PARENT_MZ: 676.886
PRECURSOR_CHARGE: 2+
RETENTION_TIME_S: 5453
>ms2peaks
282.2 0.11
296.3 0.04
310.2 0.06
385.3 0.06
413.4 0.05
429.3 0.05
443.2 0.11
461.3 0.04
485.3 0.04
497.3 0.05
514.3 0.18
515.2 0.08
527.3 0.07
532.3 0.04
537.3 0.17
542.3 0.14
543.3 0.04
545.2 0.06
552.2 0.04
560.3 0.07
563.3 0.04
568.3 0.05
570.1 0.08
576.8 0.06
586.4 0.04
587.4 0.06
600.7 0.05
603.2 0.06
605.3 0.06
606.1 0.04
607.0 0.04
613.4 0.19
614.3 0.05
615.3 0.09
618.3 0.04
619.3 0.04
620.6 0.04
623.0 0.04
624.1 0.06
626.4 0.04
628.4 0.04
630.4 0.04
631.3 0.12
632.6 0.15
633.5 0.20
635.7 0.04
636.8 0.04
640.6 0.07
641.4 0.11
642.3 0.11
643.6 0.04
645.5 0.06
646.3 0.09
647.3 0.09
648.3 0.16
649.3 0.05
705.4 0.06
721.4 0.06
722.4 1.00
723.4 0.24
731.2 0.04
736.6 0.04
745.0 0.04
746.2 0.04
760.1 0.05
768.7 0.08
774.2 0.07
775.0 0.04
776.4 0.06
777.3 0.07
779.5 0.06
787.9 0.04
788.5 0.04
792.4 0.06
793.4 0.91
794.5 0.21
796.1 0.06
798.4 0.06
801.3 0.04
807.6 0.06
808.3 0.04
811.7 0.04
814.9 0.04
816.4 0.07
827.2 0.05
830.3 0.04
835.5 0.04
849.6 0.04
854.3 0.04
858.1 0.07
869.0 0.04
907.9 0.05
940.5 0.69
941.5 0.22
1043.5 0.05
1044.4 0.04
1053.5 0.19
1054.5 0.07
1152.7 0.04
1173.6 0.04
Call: VTVLFAGQNIER[+6.0201] (0.99)
Theoretical neutral mass: 1351.7555 Da | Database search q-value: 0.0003 | Organism: Homo sapiens | Neutral mass: 1351.757 Da | Order taken from the database: V1-T2, G7-Q8, N9-I10, E11-R12
Assigned peaks: 310.2 -> y2 +ER[+6.0201]; 537.3 -> y4 +NI; 722.4 -> y6 +GQ; 793.4 -> y7 +A; 940.5 -> y8 +F; 1053.5 -> y9 +L; 1152.7 -> y10 +V; 560.3 -> b5; 631.3 -> b6 +A; 816.4 -> b8 +GQ; 1043.5 -> b10 +NI; 647.3 -> y5-H2O; 648.3 -> y5-NH3; 776.4 -> y7-NH3; 282.2 -> b3-H2O; 542.3 -> b5-H2O; 613.4 -> b6-H2O; 385.3 -> a4; 532.3 -> a5; 543.3 -> b5-H2O 13C; 614.3 -> b6-H2O 13C; 649.3 -> y5-NH3 13C; 723.4 -> y6 13C; 794.5 -> y7 13C; 941.5 -> y8 13C; 1054.5 -> y9 13C

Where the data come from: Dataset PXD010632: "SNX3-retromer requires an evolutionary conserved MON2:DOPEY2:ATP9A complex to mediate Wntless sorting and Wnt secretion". The sample is from Homo sapiens. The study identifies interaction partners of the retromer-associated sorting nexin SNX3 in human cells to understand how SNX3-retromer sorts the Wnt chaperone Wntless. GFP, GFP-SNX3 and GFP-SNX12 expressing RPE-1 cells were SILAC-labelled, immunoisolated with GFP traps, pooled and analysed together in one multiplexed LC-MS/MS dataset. Experimental condition: strain: RPE-1; material: cell lysate; extract: GFP nanotrap immunoprecipitation; silac channels: GFP (light), GFP-SNX3 (medium), GFP-SNX12 (heavy). The peptides come from proteins digested with trypsin. Spectra from LTQ Orbitrap Velos, fragmentation method CID. Low-resolution MS/MS; allow 0.5 m/z on fragment masses.